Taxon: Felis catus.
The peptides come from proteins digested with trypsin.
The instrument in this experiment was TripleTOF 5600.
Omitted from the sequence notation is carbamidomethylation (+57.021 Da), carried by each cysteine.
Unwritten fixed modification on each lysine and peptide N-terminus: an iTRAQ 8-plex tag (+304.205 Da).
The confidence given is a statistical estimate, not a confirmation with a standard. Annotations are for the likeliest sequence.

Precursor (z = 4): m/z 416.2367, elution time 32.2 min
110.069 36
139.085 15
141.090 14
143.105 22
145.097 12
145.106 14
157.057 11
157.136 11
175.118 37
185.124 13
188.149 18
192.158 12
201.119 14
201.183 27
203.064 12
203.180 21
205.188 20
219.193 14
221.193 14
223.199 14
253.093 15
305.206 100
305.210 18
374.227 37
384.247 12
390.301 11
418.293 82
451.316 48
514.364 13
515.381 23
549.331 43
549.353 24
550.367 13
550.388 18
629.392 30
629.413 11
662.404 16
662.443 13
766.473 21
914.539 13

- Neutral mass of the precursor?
  1660.918 Da, calculated as (m/z − 1.00728) × 4.

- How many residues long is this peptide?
  9 amino acid residues.

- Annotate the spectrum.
  451.316	y1 +K
550.388	y2 +V
766.473	y4 +SE
418.293	b1 +L
549.331	b2 +M
662.404	y3-NH3
390.301	a1
305.210	intact tag

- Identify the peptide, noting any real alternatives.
  LMEAM(+15.99)SEVK (prob. 85%)

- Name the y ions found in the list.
  y1, y2 and y4.

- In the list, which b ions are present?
  b1 and b2.

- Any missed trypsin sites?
  None.